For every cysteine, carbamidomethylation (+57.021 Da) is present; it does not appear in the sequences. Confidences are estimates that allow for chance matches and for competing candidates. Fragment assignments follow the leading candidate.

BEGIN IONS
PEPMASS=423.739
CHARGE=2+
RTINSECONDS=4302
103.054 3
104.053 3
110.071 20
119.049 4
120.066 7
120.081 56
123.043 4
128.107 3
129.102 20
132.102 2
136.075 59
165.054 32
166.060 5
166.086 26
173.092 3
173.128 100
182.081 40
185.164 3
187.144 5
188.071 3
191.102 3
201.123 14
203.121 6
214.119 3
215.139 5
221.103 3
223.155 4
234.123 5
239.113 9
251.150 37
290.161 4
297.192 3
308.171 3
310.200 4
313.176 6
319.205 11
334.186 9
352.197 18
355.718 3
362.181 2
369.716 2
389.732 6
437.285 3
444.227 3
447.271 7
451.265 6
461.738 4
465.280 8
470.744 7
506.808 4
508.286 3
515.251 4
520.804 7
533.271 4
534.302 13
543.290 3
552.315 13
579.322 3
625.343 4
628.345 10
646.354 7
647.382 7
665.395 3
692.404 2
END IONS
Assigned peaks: 182.08 y1; 533.27 y4; 646.35 y5; 201.12 b2; 451.27 b4; 552.32 b5; 665.40 b6; 628.35 y5-H2O; 534.30 b5-H2O; 647.38 b6-H2O; 173.13 a2; 187.14 int(TL-CO); 215.14 int(TL); 221.10 int(HT-H2O); 223.16 int(LH-CO); 239.11 int(HT); 251.15 int(LH); 334.19 int(LHT-H2O); 352.20 int(LHT); 465.28 int(LLHT); 110.07 Imm-H; 136.08 Imm-Y
Sequence: SLLHTLY, probable
Calculated monoisotopic mass: 845.4647 Da; Matched intensity: 58%; Backbone bonds with an ion: 5 of 6; Precursor neutral mass: 845.463 Da; Order not shown by the fragments: S1-L2

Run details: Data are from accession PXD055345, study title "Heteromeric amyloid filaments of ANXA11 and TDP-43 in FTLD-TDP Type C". Material from Homo sapiens was analysed. Sample details: material: prefrontal cortex, sarkosyl-insoluble filament extract; clinical group: FTLD-TDP type C; extract: sarkosyl-insoluble, chymotrypsin digest; fraction: 4. Protein digestion was performed with chymotrypsin. These are HCD spectra acquired on Q Exactive Plus.